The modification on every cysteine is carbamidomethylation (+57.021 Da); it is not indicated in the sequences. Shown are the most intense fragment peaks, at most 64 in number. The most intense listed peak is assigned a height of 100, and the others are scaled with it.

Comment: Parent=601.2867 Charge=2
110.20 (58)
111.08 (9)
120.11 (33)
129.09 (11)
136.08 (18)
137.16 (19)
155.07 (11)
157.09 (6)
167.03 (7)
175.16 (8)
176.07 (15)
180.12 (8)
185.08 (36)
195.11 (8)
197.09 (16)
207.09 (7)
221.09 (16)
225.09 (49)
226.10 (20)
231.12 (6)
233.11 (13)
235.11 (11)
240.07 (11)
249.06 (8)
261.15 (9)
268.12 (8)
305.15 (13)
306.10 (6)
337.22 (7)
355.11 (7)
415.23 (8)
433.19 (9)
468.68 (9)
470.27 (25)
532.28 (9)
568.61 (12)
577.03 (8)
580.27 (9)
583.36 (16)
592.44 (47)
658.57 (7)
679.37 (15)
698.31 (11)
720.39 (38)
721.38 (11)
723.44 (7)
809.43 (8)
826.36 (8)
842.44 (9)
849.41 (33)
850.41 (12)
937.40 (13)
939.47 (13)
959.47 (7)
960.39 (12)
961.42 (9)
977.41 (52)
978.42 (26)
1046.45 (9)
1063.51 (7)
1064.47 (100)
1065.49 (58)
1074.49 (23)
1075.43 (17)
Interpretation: HSQEGMVFTR(+10) (near certain)
Theoretical neutral mass: 1200.5585 Da
Mass error: +0.3 ppm
Share of listed intensity explained: 54%
Bonds covered: 7 of 9
Taxon: Homo sapiens
Order not shown by the fragments: G5-M6, F8-T9
Peak assignments: imm. F = 120.11; y1-H2O = 167.03; y1 = 185.08; a2 = 197.09; b2-H2O = 207.09; b2 = 225.09; y2-H2O = 268.12; y3-H2O = 415.23; y3 = 433.19; y4 = 532.28; p-H2O++ = 592.44; y6 = 720.39; y6 isotope = 721.38; y7 = 849.41; y7 isotope = 850.41; y8-H2O = 959.47; y8-NH3 = 960.39; y8-NH3 isotope = 961.42; y8 = 977.41; y8 isotope = 978.42; y9-H2O = 1046.45; y9 = 1064.47; y9 isotope = 1065.49

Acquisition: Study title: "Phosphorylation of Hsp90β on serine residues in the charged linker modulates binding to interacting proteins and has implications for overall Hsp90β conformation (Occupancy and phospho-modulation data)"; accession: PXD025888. Biological source: Homo sapiens. Instrument: Orbitrap Fusion. Low-resolution MS/MS; allow 0.5 m/z on fragment masses.